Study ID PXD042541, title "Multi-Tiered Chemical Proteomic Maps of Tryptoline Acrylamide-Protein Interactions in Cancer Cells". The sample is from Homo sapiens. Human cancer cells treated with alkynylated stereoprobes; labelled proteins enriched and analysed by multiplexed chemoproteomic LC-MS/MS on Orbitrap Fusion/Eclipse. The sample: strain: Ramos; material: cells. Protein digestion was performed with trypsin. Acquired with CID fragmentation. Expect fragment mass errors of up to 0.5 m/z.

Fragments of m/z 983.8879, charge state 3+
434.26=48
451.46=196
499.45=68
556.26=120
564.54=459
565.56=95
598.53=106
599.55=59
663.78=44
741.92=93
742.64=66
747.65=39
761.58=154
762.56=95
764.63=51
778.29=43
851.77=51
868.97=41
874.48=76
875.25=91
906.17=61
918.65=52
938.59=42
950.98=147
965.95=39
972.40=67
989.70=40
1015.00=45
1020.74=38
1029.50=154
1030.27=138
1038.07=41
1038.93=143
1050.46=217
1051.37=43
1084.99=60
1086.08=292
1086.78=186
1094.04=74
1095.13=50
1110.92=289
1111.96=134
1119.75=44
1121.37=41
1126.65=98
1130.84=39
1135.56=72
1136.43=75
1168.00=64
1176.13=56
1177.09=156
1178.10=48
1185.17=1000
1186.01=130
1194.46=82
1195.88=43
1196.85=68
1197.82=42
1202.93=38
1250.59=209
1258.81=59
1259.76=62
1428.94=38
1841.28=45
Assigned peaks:
451.46 y_1
564.54 y_2
764.63 y_4
851.77 y_5
1202.93 y_8
1428.94 y_10
1258.81 y_20++
499.45 b_6++
1110.92 b_7
556.26 b_7++
761.58 b_11++
1050.46 b_16++
1250.59 b_20++ or y_20-NH3++
565.56 y_2 M+1
1111.96 b_7 M+1
Sequence: [TMTpro]-EVTLHLLPGEQLLC[Trioxidation]EASTVLK[TMTpro]
How sure: fairly confident, 90%
Formula: C118[13C]14H223N27[15N]4O41S | Precursor error: +1.0 ppm | Share of listed intensity explained: 32% | Backbone bonds with an ion: 9 of 20 | Protein match: Myotubularin-related protein 12 (MTMR12, Q9C0I1) | Stretches of unproven order: V2-L6, P8-Q11, C14-A16, T18-V19